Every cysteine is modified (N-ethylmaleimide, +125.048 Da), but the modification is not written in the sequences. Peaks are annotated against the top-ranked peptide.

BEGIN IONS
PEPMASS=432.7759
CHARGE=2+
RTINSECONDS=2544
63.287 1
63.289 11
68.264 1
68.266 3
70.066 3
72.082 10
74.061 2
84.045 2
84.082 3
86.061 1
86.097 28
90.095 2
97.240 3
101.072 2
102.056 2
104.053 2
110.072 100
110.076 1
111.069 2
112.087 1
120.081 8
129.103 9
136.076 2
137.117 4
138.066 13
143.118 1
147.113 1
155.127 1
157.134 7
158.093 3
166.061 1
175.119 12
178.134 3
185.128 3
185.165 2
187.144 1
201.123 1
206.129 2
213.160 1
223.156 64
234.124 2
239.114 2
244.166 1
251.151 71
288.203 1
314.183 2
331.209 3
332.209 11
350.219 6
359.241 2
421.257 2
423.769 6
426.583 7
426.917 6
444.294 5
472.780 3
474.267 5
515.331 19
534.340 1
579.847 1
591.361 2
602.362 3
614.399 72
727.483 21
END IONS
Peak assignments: y1 at 175.119, y3 at 331.209, y4 at 444.294, y5 at 515.331, y6 at 614.399, y7 at 727.483, b2 at 251.151, b3 at 350.219, b4 at 421.257, b5 at 534.340, b6 at 591.361, y1-NH3 at 158.093, y3-NH3 at 314.183, b3-H2O at 332.209, a2 at 223.156, precursor-H2O(2+) at 423.769, int(AL-CO) at 157.134, int(AL) at 185.128, int(LV-CO) at 185.165, int(LV) at 213.160, immonium V at 72.082, immonium L/I at 86.097, immonium H at 110.072, immonium R-NH3 at 112.087
Call: HLVALGVR
Assignment confidence: high
Not ruled out: none in contention
Calculated mass: 863.5341 Da; Protein: alpha-glucosidase (CD98hc, A0A0B4KGE4); Position in protein: 335-342; Organism: Drosophila melanogaster; Precursor neutral mass: 863.537 Da

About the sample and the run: The sample analysed here came from Drosophila melanogaster. Experimental condition: strain: S2R+; material: cells; silac mix: Hakai knockdown (heavy) vs lacZ control knockdown (light), forward. Digestion was done with trypsin. Measured on Q Exactive Plus (HCD).